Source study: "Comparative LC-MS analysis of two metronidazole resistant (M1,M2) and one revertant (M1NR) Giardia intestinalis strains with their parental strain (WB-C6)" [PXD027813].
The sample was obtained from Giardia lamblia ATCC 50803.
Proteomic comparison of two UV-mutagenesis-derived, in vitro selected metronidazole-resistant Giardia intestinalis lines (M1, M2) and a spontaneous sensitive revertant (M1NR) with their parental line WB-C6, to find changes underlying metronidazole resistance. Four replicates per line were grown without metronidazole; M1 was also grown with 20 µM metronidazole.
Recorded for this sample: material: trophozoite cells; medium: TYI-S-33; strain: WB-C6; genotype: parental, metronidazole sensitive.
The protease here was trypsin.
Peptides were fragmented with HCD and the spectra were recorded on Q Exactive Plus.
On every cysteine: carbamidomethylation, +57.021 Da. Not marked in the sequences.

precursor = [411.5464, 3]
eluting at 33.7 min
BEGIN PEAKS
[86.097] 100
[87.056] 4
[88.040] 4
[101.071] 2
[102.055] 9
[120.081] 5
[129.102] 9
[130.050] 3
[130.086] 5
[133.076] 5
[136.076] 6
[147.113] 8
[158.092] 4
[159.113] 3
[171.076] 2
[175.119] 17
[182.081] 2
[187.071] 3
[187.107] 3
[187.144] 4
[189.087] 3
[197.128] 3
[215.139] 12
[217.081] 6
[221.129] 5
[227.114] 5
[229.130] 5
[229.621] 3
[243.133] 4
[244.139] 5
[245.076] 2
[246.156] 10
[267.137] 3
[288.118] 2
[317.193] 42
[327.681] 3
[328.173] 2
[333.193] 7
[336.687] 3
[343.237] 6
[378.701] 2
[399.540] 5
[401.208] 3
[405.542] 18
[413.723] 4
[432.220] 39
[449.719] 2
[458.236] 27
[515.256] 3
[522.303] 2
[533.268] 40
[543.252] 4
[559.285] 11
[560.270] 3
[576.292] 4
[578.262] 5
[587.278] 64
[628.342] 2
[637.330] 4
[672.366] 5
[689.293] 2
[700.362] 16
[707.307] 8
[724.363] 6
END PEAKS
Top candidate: SRVDELTDAAR
ID confidence: 99%
Could also be: none
Modified residues: none
Monoisotopic mass: 1231.6157 Da
Bond coverage: 8 of 10
Protein: Axoneme-associated protein GASP-180 (GL50803_0061565, A0A644EY22)
Residues: 1073-1083
Organism: Giardia intestinalis
Annotation:
imm L/I: 86.097
b5: 587.278
y3: 317.193
y5: 533.268
y4: 432.220
b4: 458.236
precursor-H2O^3+: 405.542
y1: 175.119
b6: 700.362
int(LT): 215.139
a5: 559.285
y2: 246.156
imm E: 102.055
int(TD): 217.081
a6: 672.366
y2-NH3: 229.130
b2-NH3: 227.114
b2: 244.139
int(EL): 243.133
imm D: 88.040
int(LT-CO): 187.144
y1-NH3: 158.092
int(DA): 187.071
y5^2+: 267.137
int(LT-H2O): 197.128
b4^2+: 229.621
y5-H2O: 515.256
int(TD-CO): 189.087
b7^2+: 401.208
int(TDA): 288.118
y6-H2O: 628.342
b8-H2O^2+: 449.719
int(DE): 245.076